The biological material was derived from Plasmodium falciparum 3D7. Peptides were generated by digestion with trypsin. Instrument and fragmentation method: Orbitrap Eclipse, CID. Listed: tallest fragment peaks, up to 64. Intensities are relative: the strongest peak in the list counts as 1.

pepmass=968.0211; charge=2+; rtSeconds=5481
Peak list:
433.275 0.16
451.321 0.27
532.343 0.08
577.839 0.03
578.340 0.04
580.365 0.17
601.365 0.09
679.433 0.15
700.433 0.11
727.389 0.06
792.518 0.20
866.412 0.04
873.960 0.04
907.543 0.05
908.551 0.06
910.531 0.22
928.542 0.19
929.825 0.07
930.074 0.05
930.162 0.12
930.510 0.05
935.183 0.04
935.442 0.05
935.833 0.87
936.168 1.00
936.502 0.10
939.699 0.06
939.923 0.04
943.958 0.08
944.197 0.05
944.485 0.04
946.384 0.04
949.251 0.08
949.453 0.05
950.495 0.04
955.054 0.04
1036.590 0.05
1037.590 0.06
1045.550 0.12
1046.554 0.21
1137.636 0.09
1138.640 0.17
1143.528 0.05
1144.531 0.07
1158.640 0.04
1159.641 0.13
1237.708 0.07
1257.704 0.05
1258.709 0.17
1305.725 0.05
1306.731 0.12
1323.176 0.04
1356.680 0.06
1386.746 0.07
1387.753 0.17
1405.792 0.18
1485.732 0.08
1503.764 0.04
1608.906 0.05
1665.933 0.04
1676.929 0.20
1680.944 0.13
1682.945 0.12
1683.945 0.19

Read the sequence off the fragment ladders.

Taking the precursor at m/z 968.0211 with its charge of 2+, we get a neutral mass of 1934.028 Da.

y-ion ladder, read starting at the C-terminus, from H2O plus a proton (19.018):
y1 451.321: +432.303 = K(+304.21)
y2 580.365: +129.044 = E
y3 679.433: +99.068 = V
y4 792.518: +113.085 = L/I
y5 907.543: +115.025 = D
y6 1036.590: +129.047 = E
y7 1137.636: +101.046 = T
From the last y ion up to MH+: 797.40 = residues left unassigned

b ladder from the N-terminus, baseline proton = 1.007:
b1 433.275: +432.268 = Q with the terminal +304.21
b2 532.343: +99.068 = V
b? 1143.528: +611.185 = residues left unassigned

Given the precursor mass, the b ion at 532.343 and the y ion at 1137.636 break bonds that are 266.06 apart: residues left unassigned

Partial sequence: [+304.2071]-QV{266.06}TEDLVEK[+304.2071]. Any L could be I.

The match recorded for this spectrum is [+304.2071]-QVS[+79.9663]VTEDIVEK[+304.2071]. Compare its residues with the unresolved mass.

Gap 266.06 -> S[+79.9663]V (266.067)
The whole peptide comes to 1934.026 Da, against 1934.028 measured.

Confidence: confident, 99%
Fragment annotation: b1 = 433.275; y1 = 451.321; b2 = 532.343; y2 = 580.365; b3-H3PO4 = 601.365; y3 = 679.433; b4-H3PO4 = 700.433; y4 = 792.518; y5 = 907.543; y5 M+1 = 908.551; y6 = 1036.590; y6 M+1 = 1037.590; b7-H3PO4 = 1045.550; y7 = 1137.636; b7 = 1143.528; b7 M+1 = 1144.531; b8-H3PO4 = 1158.640; b9-H3PO4 = 1257.704; y9-H3PO4 = 1305.725; b10-H3PO4 = 1386.746; y10-NH3 = 1485.732